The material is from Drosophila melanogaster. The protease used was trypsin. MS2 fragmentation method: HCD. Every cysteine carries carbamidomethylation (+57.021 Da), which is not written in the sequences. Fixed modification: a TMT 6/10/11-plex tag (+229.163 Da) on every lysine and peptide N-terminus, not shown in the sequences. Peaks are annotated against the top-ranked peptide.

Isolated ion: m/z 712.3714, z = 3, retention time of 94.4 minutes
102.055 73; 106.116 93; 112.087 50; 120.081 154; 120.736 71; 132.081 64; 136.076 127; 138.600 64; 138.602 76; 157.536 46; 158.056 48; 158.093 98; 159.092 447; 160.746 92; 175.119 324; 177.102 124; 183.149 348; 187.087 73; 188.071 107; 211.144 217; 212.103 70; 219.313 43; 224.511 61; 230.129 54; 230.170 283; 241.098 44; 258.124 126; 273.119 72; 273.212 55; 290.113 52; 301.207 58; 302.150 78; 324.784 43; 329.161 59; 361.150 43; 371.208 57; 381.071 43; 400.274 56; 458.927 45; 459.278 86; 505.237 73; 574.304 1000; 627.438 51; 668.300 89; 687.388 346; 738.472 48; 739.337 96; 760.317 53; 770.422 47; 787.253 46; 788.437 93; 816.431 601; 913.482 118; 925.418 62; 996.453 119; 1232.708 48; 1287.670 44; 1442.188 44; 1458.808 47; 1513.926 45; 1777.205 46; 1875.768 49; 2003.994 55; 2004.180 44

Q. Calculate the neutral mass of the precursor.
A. 2134.092 Da, the result of (m/z minus 1.00728) times 3.

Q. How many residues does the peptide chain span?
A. 18 residues long.

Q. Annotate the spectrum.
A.
- 175.12: y_1 +R
- 505.24: y_5
- 668.30: y_6 +Y
- 739.34: y_7 +A
- 925.42: y_8 +W
- 996.45: y_9 +A
- 301.21: b_1 +A
- 459.28: b_3 +SA
- 574.30: b_4 +D
- 687.39: b_5 +L
- 816.43: b_6 +E
- 913.48: b_7 +P
- 158.09: y_1-NH3
- 273.12: y_2-NH3
- 273.21: a_1
- 788.44: a_6
- 183.15: PI-CO internal
- 211.14: PI internal
- 230.13: AW-CO internal
- 258.12: AW internal
- 329.16: AWA internal
- 371.21: IAW internal
- 102.06: imm(E)
- 112.09: imm(R-NH3)
- 136.08: imm(Y)
- 159.09: imm(W)
- 230.17: whole tag

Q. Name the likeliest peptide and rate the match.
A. ASADLEPIIAWAYGSADR [near certain]

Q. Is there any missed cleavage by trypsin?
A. No, none.

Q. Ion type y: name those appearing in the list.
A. y1, y5, y6, y7, y8 and y9.

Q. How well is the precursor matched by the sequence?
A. Taking 712.3705 as the calculated m/z, the error equals +1.2 ppm.